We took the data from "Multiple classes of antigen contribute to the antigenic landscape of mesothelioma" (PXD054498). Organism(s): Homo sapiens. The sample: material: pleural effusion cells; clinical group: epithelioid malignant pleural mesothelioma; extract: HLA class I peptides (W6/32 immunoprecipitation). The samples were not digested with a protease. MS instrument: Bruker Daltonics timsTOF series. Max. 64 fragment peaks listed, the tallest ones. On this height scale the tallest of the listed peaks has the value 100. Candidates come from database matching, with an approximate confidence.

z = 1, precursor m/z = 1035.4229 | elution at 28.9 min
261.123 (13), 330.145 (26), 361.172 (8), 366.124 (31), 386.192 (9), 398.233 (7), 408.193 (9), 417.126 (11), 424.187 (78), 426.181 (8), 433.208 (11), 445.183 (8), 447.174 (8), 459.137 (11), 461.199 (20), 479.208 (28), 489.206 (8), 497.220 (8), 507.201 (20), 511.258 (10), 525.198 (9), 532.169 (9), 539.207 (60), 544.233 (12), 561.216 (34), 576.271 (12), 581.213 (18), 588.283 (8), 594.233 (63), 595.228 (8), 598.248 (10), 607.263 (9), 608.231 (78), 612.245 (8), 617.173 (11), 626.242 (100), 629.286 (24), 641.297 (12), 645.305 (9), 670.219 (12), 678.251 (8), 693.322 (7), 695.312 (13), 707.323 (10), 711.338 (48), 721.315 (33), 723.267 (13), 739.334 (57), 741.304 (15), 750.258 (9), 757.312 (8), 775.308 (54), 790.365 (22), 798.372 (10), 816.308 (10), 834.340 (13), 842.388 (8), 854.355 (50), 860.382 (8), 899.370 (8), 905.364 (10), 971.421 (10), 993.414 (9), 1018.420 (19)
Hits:
#1 M[Oxidation]IYDSLDY [0.99]
Mods: oxidation on M1
Formula: C46H66N8O17S
Mass error: -10.7 ppm
Explained intensity: 59%
Bond coverage: 6 of 7
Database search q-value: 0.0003
Protein match: Small ribosomal subunit protein eS24 (RPS24, P62847)
Protein positions: 74-81
Protein's organism: Homo sapiens
Precursor neutral mass: 1034.416 Da
Order not fixed by the main ion series: M1-I2
Matched peaks:
261.123 13 b2
330.145 26 none
361.172 8 none
366.124 31 int. YDS
386.192 9 none
398.233 7 none
408.193 9 none
417.126 11 none
424.187 78 b3
426.181 8 none
433.208 11 none
445.183 8 none
447.174 8 none
459.137 11 none
461.199 20 none
479.208 28 y4-H2O
489.206 8 none
497.220 8 y4
507.201 20 none
511.258 10 none
525.198 9 none
532.169 9 none
539.207 60 b4
544.233 12 none
561.216 34 none
576.271 12 none
581.213 18 none
588.283 8 none
594.233 63 y5-H2O
595.228 8 y5-H2O M+1
598.248 10 a5
607.263 9 none
608.231 78 b5-H2O
612.245 8 y5
617.173 11 none
626.242 100 b5
629.286 24 none
641.297 12 none
645.305 9 none
670.219 12 none
678.251 8 none
693.322 7 none
695.312 13 none
707.323 10 none
711.338 48 a6
721.315 33 b6-H2O
723.267 13 none
739.334 57 b6
741.304 15 none
750.258 9 none
757.312 8 none
775.308 54 y6
790.365 22 b7-CH4SO
798.372 10 none
816.308 10 none
834.340 13 none
842.388 8 none
854.355 50 b7
860.382 8 none
899.370 8 none
905.364 10 none
971.421 10 parent-CH4SO
993.414 9 none
1018.420 19 none